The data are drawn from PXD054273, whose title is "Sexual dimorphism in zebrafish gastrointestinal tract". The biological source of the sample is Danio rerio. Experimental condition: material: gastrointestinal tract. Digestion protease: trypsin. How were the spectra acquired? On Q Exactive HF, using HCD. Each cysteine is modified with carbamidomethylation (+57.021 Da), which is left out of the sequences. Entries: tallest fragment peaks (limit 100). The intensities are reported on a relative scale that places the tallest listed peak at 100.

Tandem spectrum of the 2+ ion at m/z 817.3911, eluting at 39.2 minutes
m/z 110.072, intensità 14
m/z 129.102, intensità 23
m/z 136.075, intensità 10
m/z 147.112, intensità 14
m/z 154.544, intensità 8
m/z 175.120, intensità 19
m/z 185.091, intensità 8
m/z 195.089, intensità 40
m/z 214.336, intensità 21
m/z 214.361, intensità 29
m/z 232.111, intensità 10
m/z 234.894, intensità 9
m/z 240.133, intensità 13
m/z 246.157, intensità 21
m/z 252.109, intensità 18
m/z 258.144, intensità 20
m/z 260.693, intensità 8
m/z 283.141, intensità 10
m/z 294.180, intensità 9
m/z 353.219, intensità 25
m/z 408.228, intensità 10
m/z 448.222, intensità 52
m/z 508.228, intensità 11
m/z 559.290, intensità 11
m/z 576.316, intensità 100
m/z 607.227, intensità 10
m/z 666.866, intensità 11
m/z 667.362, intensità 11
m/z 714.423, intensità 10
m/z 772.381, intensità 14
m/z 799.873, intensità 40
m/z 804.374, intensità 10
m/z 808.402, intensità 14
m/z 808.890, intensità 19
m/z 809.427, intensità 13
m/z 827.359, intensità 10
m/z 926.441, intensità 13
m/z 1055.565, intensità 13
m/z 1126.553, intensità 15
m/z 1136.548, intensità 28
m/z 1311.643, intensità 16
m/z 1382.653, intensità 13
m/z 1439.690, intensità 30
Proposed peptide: GHGAGGASIVTFW[Dioxidation]DAR
Certainty: 85%
PTMs: dioxidation on W13
Molecular formula: C71H104N22O23
Precursor error: +1.9 ppm
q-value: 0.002
Protein: Alpha-amylase (amy2a, Q6P5J0)
Protein positions: 319-334
Species: Danio rerio
Measured neutral mass: 1632.768 Da
Order not shown by the fragments: G1-H2, G5-A7, S8-I9, T11-D14
Fragment assignments:
  175.120 y1
  246.157 y2
  827.359 y6
  926.441 y7
  1126.553 y9
  1311.643 y12
  1382.653 y13
  1439.690 y14
  195.089 b2
  252.109 b3
  508.228 b7
  808.890 prec-NH3++
  110.072 H immonium